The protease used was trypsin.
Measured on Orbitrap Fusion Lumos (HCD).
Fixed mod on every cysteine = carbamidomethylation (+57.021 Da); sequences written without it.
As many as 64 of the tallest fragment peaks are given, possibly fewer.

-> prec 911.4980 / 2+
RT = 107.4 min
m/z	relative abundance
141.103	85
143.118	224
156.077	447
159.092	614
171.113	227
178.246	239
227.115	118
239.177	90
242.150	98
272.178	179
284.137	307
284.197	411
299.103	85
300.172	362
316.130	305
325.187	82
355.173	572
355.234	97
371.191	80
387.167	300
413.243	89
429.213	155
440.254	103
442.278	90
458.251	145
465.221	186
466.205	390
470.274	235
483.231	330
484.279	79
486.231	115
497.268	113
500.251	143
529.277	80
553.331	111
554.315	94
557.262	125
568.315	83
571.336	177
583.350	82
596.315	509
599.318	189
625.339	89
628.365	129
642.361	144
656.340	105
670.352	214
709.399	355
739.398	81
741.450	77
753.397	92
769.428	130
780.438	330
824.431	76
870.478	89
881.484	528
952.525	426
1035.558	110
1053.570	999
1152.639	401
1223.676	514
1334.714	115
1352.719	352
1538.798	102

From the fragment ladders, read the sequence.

The 2+ precursor ion, m/z 911.4980, has neutral mass 1820.981 Da.

Take water plus a proton (19.018) as the start and read the y series from the C-terminus:
y1 156.077: +137.059 = H
y2 227.115: +71.038 = A
y3 284.137: +57.022 = G
y4 355.173: +71.036 = A
y5 483.231: +128.058 = Q
y6 596.315: +113.084 = L/I
y7 709.399: +113.084 = L/I
y8 780.438: +71.039 = A
y9 881.484: +101.046 = T
y10 952.525: +71.041 = A
y11 1053.570: +101.045 = T
y12 1152.639: +99.069 = V
y13 1223.676: +71.037 = A
y14 1352.719: +129.043 = E
y15 1538.798: +186.079 = W
Step from the final y ion to the whole peptide (MH+): 283.19 = an unread stretch

b ions read from the N-terminal end; the starting point is a proton (1.007):
b2 171.113: +170.106 = perhaps A + V, or G + L/I (order unknown)
b3 284.197: +113.084 = L/I
b4 470.274: +186.077 = W
b5 599.318: +129.044 = E
b6 670.352: +71.034 = A
b7 769.428: +99.076 = V
b8 870.478: +101.050 = T

The steps fix [170.106 Da]LWEAVTATALLQAGAH, where a mass stands for residues that they leave open. Leu and Ile weigh the same, so both are written L.

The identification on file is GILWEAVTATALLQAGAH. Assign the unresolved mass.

The gap of 170.106 is GI, calculated 170.106.
Total: 1820.978 Da calculated, 1820.981 Da from the precursor.

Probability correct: 99%
Fragment assignments: 143.118 is a2 | 156.077 is y1 | 159.092 is W immonium | 171.113 is b2 | 227.115 is y2 | 242.150 is internal-LQ | 272.178 is internal-LW-CO | 284.137 is y3 | 284.197 is b3 | 300.172 is internal-LW | 316.130 is internal-WE | 355.173 is y4 | 355.234 is internal-LLQ | 387.167 is internal-WEA | 429.213 is internal-LWE | 466.205 is y5-NH3 | 470.274 is b4 | 483.231 is y5 | 500.251 is internal-LWEA | 568.315 is y12-NH3^2 | 596.315 is y6 | 599.318 is b5 | 642.361 is a6 | 670.352 is b6 | 709.399 is y7 | 769.428 is b7 | 780.438 is y8 | 870.478 is b8 | 881.484 is y9 | 952.525 is y10 | 1035.558 is y11-H2O | 1053.570 is y11 | 1152.639 is y12 | 1223.676 is y13 | 1334.714 is y14-H2O | 1352.719 is y14 | 1538.798 is y15